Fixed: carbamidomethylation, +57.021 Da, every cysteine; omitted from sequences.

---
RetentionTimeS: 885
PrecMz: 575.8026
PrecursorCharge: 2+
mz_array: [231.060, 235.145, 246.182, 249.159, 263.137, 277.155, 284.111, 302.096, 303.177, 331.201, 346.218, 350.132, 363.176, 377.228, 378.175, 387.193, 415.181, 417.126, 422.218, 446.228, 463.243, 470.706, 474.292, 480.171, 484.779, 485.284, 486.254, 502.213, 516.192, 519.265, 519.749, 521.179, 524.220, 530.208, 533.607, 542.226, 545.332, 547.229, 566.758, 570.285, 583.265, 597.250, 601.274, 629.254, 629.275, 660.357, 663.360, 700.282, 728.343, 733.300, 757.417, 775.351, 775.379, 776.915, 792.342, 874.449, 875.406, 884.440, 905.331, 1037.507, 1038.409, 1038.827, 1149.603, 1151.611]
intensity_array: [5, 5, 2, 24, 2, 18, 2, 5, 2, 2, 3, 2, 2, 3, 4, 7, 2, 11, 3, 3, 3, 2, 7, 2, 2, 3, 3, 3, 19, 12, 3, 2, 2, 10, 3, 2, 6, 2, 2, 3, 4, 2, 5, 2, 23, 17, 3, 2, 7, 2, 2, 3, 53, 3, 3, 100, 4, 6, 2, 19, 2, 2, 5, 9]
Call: IYVDDADIVK [near certain]
Elemental formula: C52H83N11O18 | Matched intensity: 60% | Backbone bonds with an ion: 8 of 9 | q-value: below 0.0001 | Source protein: Killer toxin-resistance protein 5 (KRE5, P22023) | Residues: 931-940 | Species: Saccharomyces cerevisiae | Order not shown by the fragments: V9-K10
Interpreted peaks: y2 +VK (246.18), y4 +DI (474.29), y5 +A (545.33), y6 +D (660.36), y7 +D (775.38), y8 +V (874.45), y9 +Y (1037.51), y9^2 (519.27), b2 +IY (277.16), b7 (792.34), a2 (249.16), int(DD) (231.06), int(YV-CO) (235.15), int(YV) (263.14), int(DADI) (415.18), int(DDAD) (417.13)

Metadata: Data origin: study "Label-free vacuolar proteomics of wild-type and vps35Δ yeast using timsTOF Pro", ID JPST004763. Species of origin: Saccharomyces cerevisiae. Digestion: trypsin. Spectra were acquired on timsTOF Pro.